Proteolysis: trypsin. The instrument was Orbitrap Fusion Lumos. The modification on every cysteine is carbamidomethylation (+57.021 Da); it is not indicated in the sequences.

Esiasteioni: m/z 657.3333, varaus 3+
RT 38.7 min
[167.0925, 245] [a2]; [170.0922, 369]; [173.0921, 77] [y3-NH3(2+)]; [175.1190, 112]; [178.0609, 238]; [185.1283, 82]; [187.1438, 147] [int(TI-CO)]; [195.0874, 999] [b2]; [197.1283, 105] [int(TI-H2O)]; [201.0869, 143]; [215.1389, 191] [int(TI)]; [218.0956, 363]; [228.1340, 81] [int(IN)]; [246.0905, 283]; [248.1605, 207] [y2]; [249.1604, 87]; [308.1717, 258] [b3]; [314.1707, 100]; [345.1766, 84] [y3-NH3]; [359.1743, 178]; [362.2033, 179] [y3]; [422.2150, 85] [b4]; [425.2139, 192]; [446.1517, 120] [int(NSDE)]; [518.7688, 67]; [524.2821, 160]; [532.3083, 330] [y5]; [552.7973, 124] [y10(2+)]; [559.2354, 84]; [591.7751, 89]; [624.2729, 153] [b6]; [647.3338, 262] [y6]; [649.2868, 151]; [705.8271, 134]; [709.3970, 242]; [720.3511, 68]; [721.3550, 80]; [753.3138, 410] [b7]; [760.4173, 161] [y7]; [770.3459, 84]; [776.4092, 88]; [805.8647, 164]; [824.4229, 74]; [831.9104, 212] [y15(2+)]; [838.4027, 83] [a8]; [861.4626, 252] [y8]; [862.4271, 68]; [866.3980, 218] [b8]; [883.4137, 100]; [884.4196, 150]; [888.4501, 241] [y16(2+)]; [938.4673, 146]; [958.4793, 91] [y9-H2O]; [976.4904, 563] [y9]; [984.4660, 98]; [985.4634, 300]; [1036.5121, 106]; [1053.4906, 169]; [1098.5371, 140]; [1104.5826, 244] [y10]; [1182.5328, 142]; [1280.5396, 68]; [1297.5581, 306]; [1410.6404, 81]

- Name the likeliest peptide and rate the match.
  GHINSDEIKDTIDGLNTK
How sure: 0.99
Other possibilities: none

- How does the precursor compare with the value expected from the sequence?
  With a calculated m/z of 657.3324, the error comes to +1.4 ppm.

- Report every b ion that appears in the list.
  b2, b3, b4, b6, b7 and b8.